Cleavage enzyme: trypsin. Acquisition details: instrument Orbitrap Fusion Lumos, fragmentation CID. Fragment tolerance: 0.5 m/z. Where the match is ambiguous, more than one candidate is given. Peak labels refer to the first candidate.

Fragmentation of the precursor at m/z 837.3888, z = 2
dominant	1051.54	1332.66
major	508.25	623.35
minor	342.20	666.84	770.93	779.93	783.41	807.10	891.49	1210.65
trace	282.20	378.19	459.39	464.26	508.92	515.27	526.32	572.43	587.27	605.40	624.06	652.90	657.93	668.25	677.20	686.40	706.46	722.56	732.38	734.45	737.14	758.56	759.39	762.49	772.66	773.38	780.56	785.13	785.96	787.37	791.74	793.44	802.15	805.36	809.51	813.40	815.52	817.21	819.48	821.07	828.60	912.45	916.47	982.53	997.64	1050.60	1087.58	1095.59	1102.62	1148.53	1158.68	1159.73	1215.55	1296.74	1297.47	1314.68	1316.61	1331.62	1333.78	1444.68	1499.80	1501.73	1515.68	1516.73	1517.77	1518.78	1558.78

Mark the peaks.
[(342.20, "y3 +PEP"), (526.32, "y5 +PS"), (623.35, "y6 +P"), (783.41, "y7 +C[Carbamidomethyl]"), (762.49, "b4"), (891.49, "b5 +E"), (1051.54, "b6 +C[Carbamidomethyl]"), (1148.53, "b7 +P"), (1332.66, "b9 +PS"), (1558.78, "b11 +PE"), (508.25, "y5-H2O"), (605.40, "y6-H2O"), (828.60, "precursor-H2O²⁺"), (1333.78, "b9 13C")]

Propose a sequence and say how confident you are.
1. [TMT6plex]-FQEQEC[Carbamidomethyl]PPSPEP (0.99)

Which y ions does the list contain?
y3, y5, y6 and y7.

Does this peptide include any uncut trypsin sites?
Zero missed sites.